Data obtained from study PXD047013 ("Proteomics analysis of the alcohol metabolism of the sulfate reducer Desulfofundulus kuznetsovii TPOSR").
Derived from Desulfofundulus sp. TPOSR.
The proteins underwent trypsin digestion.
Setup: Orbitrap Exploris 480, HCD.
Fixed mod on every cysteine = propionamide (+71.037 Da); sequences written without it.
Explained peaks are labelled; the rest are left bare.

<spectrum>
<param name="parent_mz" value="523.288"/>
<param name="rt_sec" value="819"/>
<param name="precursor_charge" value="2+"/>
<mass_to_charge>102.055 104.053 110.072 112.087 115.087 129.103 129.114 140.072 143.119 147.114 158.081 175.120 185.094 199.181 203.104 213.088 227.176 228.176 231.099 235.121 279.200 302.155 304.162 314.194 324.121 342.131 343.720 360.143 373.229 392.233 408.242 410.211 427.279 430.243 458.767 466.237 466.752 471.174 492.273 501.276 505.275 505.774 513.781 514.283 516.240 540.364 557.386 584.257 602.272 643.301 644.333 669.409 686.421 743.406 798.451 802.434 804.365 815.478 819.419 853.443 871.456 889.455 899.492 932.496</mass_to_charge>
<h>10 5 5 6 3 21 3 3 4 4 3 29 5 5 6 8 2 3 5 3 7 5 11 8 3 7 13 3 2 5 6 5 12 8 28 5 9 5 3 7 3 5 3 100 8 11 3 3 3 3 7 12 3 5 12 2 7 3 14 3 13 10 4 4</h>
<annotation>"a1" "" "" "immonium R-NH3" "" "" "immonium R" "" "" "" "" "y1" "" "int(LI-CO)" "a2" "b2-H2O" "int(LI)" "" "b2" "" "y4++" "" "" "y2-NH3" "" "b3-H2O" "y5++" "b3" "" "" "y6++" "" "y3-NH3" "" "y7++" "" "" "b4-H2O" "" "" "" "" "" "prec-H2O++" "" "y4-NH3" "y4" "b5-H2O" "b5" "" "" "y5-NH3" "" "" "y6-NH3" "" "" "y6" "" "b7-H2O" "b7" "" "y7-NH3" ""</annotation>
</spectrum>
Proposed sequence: ETEELIRR 99%
Modifications: none
Chemical formula: C43H76N14O16
Explained intensity: 63%